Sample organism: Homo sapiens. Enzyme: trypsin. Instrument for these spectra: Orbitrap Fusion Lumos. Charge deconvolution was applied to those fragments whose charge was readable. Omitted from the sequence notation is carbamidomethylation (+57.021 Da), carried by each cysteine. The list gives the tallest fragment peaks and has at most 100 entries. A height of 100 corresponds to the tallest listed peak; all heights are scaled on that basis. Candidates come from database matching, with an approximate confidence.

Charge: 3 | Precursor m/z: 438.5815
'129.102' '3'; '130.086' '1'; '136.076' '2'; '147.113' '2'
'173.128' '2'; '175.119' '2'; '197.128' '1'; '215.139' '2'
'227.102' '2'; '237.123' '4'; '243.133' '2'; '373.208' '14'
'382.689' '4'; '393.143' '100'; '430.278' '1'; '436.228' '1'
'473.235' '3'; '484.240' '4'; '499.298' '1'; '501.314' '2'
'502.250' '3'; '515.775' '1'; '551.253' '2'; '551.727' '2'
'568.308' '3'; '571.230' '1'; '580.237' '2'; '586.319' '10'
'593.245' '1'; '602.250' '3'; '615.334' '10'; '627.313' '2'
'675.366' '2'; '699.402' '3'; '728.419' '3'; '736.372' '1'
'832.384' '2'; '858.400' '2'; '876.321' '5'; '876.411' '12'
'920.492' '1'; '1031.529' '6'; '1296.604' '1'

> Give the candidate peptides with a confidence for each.
- NKETLIIEPEK	99%

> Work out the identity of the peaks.
129.102 = y(1)-H2O, 130.086 = y(1)-NH3, 147.113 = y(1), 237.123 = b(4)++, 373.208 = y(3), 473.235 = b(4), 484.240 = y(4)-H2O, 502.250 = y(4), 568.308 = b(5)-H2O, 586.319 = b(5), 615.334 = y(5), 699.402 = b(6), 728.419 = y(6)

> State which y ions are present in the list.
y1, y3, y4, y5 and y6.

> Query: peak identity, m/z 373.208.
The identity of the m/z 373.208 peak is y(3): the last 3 residues (PEK), charge 1+.

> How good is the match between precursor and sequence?
Compared with the calculated m/z (438.5819), the error amounts to -0.9 ppm.

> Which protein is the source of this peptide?
Protein phosphatase 1 regulatory subunit 12A (PPP1R12A, O14974), residues 319 to 329.